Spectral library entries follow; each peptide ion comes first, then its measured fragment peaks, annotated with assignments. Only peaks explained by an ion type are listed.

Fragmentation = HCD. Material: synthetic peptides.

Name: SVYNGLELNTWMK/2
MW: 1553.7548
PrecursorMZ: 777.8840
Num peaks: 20
129.102 132 y1-H2O
130.086 81 y1-NH3
136.076 999 Y immonium
147.112 143 y1
159.090 107 W immonium
159.113 757 a2
187.107 179 b2
216.097 79 internal NT
278.113 115 internal YN
278.153 153 y2
329.184 97 internal LNT
335.134 149 internal YNG
464.232 191 y3
565.284 153 y4
679.325 209 y5
792.409 135 y6
903.444 64 y7-H2O
921.446 205 y7
1091.564 95 y9
1205.600 118 y10
ID confidence: confident, 99%

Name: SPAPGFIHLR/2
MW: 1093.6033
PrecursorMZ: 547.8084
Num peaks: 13
110.071 115 H immonium
120.081 288 F immonium
157.096 151 a2
175.119 178 y1
185.092 383 b2
233.164 99 internal FI-CO
256.128 339 b3
261.159 144 internal FI
420.247 999 y7^2
455.769 334 y8^2
504.294 203 y9^2
839.487 916 y7
910.520 344 y8
ID confidence: confident, 99%

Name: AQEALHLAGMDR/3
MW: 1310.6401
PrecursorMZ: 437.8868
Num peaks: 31
110.071 199 H immonium
172.107 40 a2
173.092 31 internal EA-CO
175.119 190 y1
183.076 394 b2-NH3
185.129 28 internal AL
200.103 421 b2
201.087 54 internal EA
223.154 54 internal LH-CO
251.150 98 internal LH
290.146 33 y2
312.118 36 b3-NH3
322.187 73 internal ALH
329.146 51 b3
400.197 564 y7^2
421.187 50 y3
432.214 44 prec-NH3^3
432.549 61 prec-NH3^3 13C
435.272 34 internal ALHL
451.229 121 internal EALH
456.740 192 y8^2
478.206 369 y4
492.258 313 y9^2
547.774 556 y10-H2O^2
549.244 723 y5
556.778 999 y10^2
611.805 93 y11-H2O^2
612.296 777 y11-NH3^2
620.812 53 y11^2
662.328 620 y6
799.381 244 y7
ID confidence: confident, 99%

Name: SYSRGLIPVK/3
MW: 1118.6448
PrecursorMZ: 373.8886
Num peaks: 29
129.102 110 y1-H2O
130.086 114 y1-NH3
136.076 118 Y immonium
147.113 301 y1
169.134 90 internal PV-CO
172.121 76 y3^2
197.128 70 internal PV
199.181 63 internal LI-CO
211.144 20 internal IP
223.108 795 a2
227.175 58 internal LI
246.181 62 y2
251.103 52 b2
276.134 31 b5^2
323.669 16 b6-H2O^2
332.674 18 b6^2
343.234 381 y3
367.886 16 prec-H2O^3
414.245 25 internal SRGL
435.282 999 y8^2
456.318 45 y4
507.808 17 y9-H2O^2
516.814 283 y9^2
551.256 18 b5
636.346 57 a6
646.330 28 b6-H2O
664.341 244 b6
749.430 16 a7
777.425 54 b7
ID confidence: confident, 99%